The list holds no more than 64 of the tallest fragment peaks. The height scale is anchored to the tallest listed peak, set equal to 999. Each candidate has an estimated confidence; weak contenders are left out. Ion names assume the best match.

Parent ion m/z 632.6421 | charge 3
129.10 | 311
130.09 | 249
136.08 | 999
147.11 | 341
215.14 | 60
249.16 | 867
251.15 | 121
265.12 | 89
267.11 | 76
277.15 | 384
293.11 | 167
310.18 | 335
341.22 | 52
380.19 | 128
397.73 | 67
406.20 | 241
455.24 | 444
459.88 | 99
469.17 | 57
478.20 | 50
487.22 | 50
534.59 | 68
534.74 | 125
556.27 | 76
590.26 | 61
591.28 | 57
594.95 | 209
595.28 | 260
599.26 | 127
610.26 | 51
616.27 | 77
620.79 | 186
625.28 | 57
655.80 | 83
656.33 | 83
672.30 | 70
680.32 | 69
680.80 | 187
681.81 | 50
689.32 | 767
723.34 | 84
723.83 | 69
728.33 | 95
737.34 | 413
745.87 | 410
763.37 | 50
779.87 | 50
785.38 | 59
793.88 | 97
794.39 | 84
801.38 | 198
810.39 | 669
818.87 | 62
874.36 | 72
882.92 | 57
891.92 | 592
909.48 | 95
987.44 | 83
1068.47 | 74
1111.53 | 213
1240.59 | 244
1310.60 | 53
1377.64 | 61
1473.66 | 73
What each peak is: [(129.10, "y1-H2O"), (130.09, "y1-NH3"), (136.08, "immonium Y"), (147.11, "y1"), (249.16, "a2"), (251.15, "int(LH)"), (265.12, "int(YE-CO)"), (267.11, "int(HE)"), (277.15, "b2"), (293.11, "int(YE)"), (310.18, "y2"), (380.19, "int(ELH)"), (397.73, "y6^2"), (406.20, "b3"), (455.24, "y7^2"), (469.17, "int(HESD)"), (487.22, "int(DRSQ)"), (556.27, "y9^2"), (594.95, "y14^3"), (595.28, "y14^3 iso1"), (620.79, "y10^2"), (680.32, "y11-H2O^2"), (689.32, "y11^2"), (728.33, "b12-H2O^2"), (737.34, "b12^2"), (745.87, "y12^2"), (785.38, "b6"), (793.88, "b13^2"), (801.38, "y13-H2O^2"), (810.39, "y13^2"), (882.92, "y14-H2O^2"), (891.92, "y14^2"), (909.48, "y7"), (987.44, "b8"), (1111.53, "y9"), (1240.59, "y10"), (1377.64, "y11"), (1473.66, "b12")]
Plausible peptides:
1. IYELHESDDRSQIYK [secure]
Monoisotopic mass: 1894.9061 Da
Precursor mass error: -0.9 ppm
Share of listed intensity explained: 83%
Residues whose order the peaks leave open: S7-D8, R10-Q12

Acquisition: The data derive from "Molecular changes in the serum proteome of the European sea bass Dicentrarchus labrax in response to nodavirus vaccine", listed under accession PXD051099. The specimen is from Dicentrarchus labrax. Experimental condition: material: blood serum. Digest: trypsin. The mass spectrometer was Orbitrap Exploris 480.